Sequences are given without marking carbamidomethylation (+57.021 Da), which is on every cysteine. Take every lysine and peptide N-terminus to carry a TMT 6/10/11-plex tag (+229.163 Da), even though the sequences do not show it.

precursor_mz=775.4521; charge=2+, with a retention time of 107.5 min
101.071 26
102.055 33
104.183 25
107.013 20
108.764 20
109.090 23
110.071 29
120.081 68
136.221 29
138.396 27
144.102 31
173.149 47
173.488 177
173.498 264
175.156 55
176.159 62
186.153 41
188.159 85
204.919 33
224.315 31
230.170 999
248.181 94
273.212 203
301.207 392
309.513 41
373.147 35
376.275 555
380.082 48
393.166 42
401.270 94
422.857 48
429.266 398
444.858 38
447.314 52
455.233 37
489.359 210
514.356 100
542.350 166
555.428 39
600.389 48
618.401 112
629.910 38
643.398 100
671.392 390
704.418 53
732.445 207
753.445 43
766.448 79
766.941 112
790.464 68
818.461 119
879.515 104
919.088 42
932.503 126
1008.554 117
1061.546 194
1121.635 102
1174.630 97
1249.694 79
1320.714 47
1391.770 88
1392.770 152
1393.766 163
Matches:
1) AQLEFNQ[Deamidated]IK	99%
PTMs: deamidation on Q7
Formula: C65[13C]8H118N14[15N]2O20
Theoretical neutral mass: 1548.8917 Da
Error: -1.3 ppm
Share of listed intensity explained: 72%
Bonds covered: 8 of 8
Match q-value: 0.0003
Neutral mass: 1548.890 Da
Residues whose order the peaks leave open: none
Fragment assignments: 101.071 = imm. Q | 102.055 = imm. E | 120.081 = imm. F | 230.170 = whole tag | 273.212 = a_1 | 301.207 = b_1 | 376.275 = y_1 | 401.270 = a_2 | 429.266 = b_2 | 489.359 = y_2 | 514.356 = a_3 | 542.350 = b_3 | 600.389 = y_3-H2O | 618.401 = y_3 | 643.398 = a_4 | 671.392 = b_4 | 732.445 = y_4 | 766.448 = parent-H2O^2+ | 766.941 = parent-NH3^2+ | 790.464 = a_5 | 818.461 = b_5 | 879.515 = y_5 | 932.503 = b_6 | 1008.554 = y_6 | 1061.546 = b_7 | 1121.635 = y_7 | 1174.630 = b_8 | 1249.694 = y_8

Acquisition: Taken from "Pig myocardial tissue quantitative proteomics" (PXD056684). The material is from Sus scrofa domesticus. Sample conditions: strain: Large White; material: myocardial tissue. The peptides result from digestion with trypsin. How were the spectra acquired? On Orbitrap Fusion, using HCD.